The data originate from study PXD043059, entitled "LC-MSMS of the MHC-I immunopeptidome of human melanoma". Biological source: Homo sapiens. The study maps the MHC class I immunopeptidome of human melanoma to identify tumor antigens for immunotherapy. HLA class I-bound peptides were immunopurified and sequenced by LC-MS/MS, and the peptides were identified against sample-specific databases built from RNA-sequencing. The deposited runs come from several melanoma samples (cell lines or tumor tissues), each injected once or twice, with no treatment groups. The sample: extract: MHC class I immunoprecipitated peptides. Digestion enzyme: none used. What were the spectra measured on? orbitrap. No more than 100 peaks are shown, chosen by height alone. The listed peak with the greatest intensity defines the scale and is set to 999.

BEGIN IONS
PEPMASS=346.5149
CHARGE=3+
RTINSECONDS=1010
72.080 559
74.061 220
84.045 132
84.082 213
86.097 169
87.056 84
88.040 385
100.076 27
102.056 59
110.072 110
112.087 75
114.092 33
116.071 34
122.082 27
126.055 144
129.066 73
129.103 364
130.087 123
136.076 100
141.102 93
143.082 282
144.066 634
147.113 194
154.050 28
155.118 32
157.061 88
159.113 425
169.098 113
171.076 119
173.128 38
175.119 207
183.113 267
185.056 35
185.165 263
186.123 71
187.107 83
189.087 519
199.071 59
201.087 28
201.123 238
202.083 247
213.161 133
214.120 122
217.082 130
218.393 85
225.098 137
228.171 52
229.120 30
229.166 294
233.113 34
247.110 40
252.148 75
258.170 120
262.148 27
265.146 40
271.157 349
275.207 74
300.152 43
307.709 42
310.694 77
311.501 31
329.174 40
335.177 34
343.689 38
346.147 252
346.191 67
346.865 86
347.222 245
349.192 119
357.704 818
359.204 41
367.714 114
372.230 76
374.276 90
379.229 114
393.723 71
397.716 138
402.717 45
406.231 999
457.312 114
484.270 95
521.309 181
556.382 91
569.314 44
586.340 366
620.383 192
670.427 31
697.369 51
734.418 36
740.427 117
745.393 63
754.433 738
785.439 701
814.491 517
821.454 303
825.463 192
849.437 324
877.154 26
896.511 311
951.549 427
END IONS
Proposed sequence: DTSNVM(+15.99)VKK
Match confidence: 99%
Modified residues: oxidation on M6; Molecular formula: C42H76N12O16S; Mass error: +0.6 ppm; Share of listed intensity explained: 25%; Backbone bonds with an ion: 7 of 8; From protein: Inverted formin-2 (INF2, Q27J81); Location: 133-141; Organism: Homo sapiens; Order not fixed by the main ion series: D1-T2
Assignments: [(72.080, "immonium V"), (74.061, "y1(2+)"), (84.082, "immonium K-NH3"), (87.056, "immonium N"), (88.040, "a1"), (129.103, "y1-H2O"), (130.087, "y1-NH3"), (147.113, "y1"), (189.087, "a2"), (199.071, "b2-H2O"), (217.082, "b2"), (275.207, "y2"), (310.694, "y5(2+)"), (359.204, "y6-NH3(2+)"), (367.714, "y6(2+)"), (374.276, "y3"), (402.717, "y7-NH3(2+)"), (457.312, "y4-CH4SO"), (521.309, "y4"), (556.382, "y5-CH4SO"), (620.383, "y5"), (670.427, "y6-CH4SO"), (734.418, "y6"), (821.454, "y7")]